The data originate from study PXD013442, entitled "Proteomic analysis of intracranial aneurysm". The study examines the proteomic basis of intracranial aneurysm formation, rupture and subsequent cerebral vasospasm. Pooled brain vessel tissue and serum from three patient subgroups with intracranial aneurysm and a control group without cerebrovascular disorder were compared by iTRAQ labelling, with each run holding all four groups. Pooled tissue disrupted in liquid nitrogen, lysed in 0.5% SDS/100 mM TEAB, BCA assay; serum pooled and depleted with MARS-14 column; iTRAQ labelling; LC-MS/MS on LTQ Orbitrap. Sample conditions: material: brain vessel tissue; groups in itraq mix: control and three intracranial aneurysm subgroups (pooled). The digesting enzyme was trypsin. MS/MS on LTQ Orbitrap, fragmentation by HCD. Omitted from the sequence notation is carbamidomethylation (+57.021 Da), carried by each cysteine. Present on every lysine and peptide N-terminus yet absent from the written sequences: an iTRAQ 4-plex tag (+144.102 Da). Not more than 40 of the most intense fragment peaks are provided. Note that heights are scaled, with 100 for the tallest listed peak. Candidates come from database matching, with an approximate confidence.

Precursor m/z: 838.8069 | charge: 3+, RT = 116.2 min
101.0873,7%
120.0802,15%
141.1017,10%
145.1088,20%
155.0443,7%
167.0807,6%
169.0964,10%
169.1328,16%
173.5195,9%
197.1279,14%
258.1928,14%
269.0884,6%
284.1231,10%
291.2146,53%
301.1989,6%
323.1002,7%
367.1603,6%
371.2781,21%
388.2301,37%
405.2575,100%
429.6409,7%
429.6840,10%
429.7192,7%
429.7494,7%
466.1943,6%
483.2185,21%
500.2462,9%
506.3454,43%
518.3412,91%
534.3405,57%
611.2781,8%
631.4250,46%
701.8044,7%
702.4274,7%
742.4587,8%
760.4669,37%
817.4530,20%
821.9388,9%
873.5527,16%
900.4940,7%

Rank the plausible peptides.
LLYPADTPVGNDQLLEILNK, 99%

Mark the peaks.
* 141.10 = internal-PA-CO
* 145.11 = intact tag
* 169.10 = internal-PA
* 169.13 = internal-PV-CO
* 197.13 = internal-PV
* 258.19 = b1
* 284.12 = internal-PAD
* 291.21 = y1
* 371.28 = b2
* 388.23 = y2-NH3
* 405.26 = y2
* 483.22 = internal-PVGND
* 506.35 = a3
* 518.34 = y3
* 534.34 = b3
* 611.28 = internal-PVGNDQ
* 631.43 = y4
* 702.43 = b5
* 742.46 = y5-H2O
* 760.47 = y5
* 817.45 = b6
* 873.55 = y6
* 900.49 = b7-H2O

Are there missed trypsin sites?
The peptide contains none.

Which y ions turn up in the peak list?
y1, y2, y3, y4, y5 and y6.